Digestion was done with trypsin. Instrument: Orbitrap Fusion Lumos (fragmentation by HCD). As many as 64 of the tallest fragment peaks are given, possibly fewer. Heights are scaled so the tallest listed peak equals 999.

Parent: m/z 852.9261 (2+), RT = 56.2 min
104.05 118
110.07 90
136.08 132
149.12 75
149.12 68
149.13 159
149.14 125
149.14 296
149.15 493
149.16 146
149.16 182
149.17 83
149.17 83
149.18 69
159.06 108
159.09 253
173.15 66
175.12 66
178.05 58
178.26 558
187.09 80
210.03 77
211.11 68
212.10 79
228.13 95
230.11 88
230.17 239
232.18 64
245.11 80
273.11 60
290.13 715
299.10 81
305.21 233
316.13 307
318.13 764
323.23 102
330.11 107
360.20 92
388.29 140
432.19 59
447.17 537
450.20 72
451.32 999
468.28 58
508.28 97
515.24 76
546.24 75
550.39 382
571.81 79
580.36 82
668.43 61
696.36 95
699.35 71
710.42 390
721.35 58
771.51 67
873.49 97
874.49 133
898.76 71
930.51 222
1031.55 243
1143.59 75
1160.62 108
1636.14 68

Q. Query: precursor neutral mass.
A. From (m/z − 1.00728) × 2 we get 1703.838 Da.

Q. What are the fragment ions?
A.
- y1, 451.32
- y2, 550.39
- y3, 710.42
- y4, 873.49
- y5, 930.51
- y6, 1031.55
- b2, 318.13
- b3, 447.17
- b4, 546.24
- a2, 290.13
- QT-H2O internal, 212.10
- VQ internal, 228.13
- QT internal, 230.11
- WE internal, 316.13
- QTGY internal, 450.20
- immonium M, 104.05
- immonium Y, 136.08
- immonium W, 159.09
- tag ion, 305.21

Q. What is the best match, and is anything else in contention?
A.
#1 MWEVQTGYC[+57.0215]VK[+304.2071], probability 99%

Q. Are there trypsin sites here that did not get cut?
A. No missed cleavages.

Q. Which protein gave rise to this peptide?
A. Platelet-activating factor acetylhydrolase IB subunit beta (Pafah1b1, P63005), residues 218 to 228.

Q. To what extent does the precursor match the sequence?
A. Theoretical m/z = 852.9241, thus error = +2.4 ppm.